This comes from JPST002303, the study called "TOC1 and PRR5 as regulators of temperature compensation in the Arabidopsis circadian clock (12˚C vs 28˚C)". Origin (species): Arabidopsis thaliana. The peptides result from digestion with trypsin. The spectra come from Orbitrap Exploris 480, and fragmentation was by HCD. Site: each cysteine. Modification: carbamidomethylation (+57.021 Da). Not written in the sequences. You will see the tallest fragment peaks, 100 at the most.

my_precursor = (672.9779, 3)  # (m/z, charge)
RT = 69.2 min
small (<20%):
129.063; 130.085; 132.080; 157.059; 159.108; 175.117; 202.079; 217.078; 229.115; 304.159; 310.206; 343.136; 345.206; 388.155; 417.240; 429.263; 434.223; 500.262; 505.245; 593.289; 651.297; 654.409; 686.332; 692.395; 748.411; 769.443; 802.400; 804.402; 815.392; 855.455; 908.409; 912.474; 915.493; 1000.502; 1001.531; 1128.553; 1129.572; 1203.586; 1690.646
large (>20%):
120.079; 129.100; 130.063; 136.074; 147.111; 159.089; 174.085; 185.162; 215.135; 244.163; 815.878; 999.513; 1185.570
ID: NSWGSNWGESGYFKLER
P(correct): 99%
Share of listed intensity explained: 49%; Bond coverage: 12 of 16; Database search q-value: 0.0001; Measured neutral mass: 2015.912 Da
Peak identities: 175.117 = y1 | 304.159 = y2 | 417.240 = y3 | 692.395 = y5 | 855.455 = y6 | 912.474 = y7 | 999.513 = y8 | 500.262 = y8++ | 1128.553 = y9 | 1185.570 = y10 | 593.289 = y10++ | 686.332 = y11++ | 815.392 = y14++ | 908.409 = y15++ | 202.079 = b2 | 388.155 = b3 | 174.085 = a2 | 217.078 = internal ES | 120.079 = immonium F | 136.074 = immonium Y | 159.089 = immonium W